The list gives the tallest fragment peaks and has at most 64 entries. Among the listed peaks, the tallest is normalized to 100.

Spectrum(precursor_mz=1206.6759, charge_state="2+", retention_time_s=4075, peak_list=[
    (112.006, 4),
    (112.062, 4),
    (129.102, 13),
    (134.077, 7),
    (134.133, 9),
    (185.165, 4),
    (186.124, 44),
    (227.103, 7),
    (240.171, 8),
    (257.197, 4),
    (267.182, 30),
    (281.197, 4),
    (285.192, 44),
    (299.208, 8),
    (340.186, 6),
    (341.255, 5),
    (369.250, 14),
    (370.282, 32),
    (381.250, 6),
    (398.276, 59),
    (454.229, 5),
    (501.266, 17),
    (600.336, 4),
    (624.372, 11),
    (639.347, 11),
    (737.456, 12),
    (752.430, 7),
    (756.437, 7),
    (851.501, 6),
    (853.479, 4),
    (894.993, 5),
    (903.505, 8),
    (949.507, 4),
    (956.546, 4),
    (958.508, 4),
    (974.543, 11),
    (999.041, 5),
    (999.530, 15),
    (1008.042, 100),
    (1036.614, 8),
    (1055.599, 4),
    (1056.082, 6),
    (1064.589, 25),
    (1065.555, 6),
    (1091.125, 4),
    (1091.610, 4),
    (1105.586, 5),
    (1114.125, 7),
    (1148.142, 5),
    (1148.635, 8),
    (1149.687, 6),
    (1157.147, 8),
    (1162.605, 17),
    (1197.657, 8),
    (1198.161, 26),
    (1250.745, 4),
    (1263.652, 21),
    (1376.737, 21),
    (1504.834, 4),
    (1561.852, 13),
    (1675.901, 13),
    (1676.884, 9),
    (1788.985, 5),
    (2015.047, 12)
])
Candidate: GKVIPELNGKLTGMAFRVPTANV
Reliability: very strong
Other contenders: n/a
Mods: none
Precursor mass error: +0.6 ppm
Share of listed intensity explained: 82%
From protein: Glyceraldehyde-3-phosphate dehydrogenase (GAPDH, P04406)
Position in protein: 218-240
Protein's organism: Homo sapiens
Precursor neutral mass: 2411.337 Da
Peaks accounted for:
m/z 1008.042: y19++
m/z 398.276: b4+
m/z 285.192: b3+
m/z 186.124: b2+
m/z 370.282: a4+
m/z 267.182: b3-H2O+
m/z 1198.161: parent-NH3++
m/z 1064.589: y20++
m/z 1263.652: y12+
m/z 1376.737: y13+
m/z 501.266: y5+
m/z 1162.605: y11+
m/z 999.530: y19-NH3++
m/z 1561.852: y15+
m/z 1675.901: y16+
m/z 737.456: b7+
m/z 639.347: internal-PELNGK
m/z 624.372: b6+
m/z 974.543: y9+
m/z 299.208: internal-GKL
m/z 1148.635: b22++ 13C
m/z 1036.614: b10+
m/z 903.505: y8+
m/z 227.103: internal-PE
m/z 756.437: y7+
m/z 1114.125: y21++
m/z 851.501: b8+
m/z 340.186: internal-IPE
m/z 381.250: b4-NH3+
m/z 454.229: internal-PELN
m/z 341.255: internal-KVI
m/z 1788.985: y17+
m/z 894.993: y17++
m/z 999.041: y19-H2O++
m/z 1105.586: y10+
m/z 1148.142: b22++
m/z 1504.834: y14+
m/z 257.197: a3+
m/z 600.336: y6+
m/z 1250.745: b12+
m/z 956.546: b18++
m/z 1091.125: b21++
m/z 1055.599: b20++

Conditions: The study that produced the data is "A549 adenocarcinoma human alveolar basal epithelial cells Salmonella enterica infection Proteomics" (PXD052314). The study covers Escherichia coli and Homo sapiens. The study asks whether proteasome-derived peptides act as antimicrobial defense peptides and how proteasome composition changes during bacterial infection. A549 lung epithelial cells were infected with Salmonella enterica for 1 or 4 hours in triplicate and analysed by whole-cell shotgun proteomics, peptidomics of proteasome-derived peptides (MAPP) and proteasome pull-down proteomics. The sample: strain: A549; material: cells. Protease: none. Acquired on Orbitrap Exploris 480 with HCD.